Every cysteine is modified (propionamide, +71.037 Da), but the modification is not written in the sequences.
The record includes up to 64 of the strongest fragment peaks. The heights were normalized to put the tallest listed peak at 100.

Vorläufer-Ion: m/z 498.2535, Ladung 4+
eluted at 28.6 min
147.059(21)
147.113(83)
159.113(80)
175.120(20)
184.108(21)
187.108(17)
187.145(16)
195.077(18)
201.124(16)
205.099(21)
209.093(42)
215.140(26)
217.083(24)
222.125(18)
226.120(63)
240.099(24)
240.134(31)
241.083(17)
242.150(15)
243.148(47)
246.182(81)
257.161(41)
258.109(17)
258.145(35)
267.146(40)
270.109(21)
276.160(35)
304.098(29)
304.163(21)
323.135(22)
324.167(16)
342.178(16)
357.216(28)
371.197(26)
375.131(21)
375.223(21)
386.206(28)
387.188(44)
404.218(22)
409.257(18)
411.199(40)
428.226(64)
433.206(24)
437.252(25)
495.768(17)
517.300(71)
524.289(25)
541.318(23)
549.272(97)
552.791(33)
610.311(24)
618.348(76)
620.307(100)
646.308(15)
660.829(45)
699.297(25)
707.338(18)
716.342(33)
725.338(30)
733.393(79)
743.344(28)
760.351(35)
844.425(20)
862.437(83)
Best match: NKQGLETDNKELACEVK
Confidence: 99%
Alternative assignments: none
Mods: only the fixed ones; Elemental formula: C82H140N24O31S; Calculated mass: 1988.9837 Da; Error: +0.6 ppm; Intensity explained: 55%; Backbone bonds with an ion: 14 of 16; Protein match: Myosin-10 (MYH10, P35580); Precursor neutral mass: 1988.985 Da; Order not shown by the fragments: N1-K2, Q3-G4
Annotation:
* 147.11 = y1
* 246.18 = y2
* 375.22 = y3
* 549.27 = y4
* 620.31 = y5
* 733.39 = y6
* 862.44 = y7
* 495.77 = y8^2
* 552.79 = y9^2
* 610.31 = y10^2
* 660.83 = y11^2
* 725.34 = y12^2
* 243.15 = b2
* 428.23 = b4
* 541.32 = b5
* 386.21 = b7^2
* 357.22 = y3-H2O
* 844.43 = y7-H2O
* 716.34 = y12-H2O^2
* 226.12 = b2-NH3
* 411.20 = b4-NH3
* 524.29 = b5-NH3
* 217.08 = internal TD
* 240.13 = internal KE-H2O
* 257.16 = internal KQ
* 258.15 = internal KE
* 304.10 = internal CE

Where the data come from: The sample was obtained from Homo sapiens. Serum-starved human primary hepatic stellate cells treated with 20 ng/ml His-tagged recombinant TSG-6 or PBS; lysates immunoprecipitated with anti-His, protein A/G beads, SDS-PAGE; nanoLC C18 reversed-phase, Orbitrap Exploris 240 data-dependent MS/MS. The sample: material: primary hepatic stellate cells; treatment: recombinant His-tagged TSG-6; time: 2 h; extract: anti-His tag co-immunoprecipitation. The enzyme used for digestion was trypsin. Fragmented by HCD.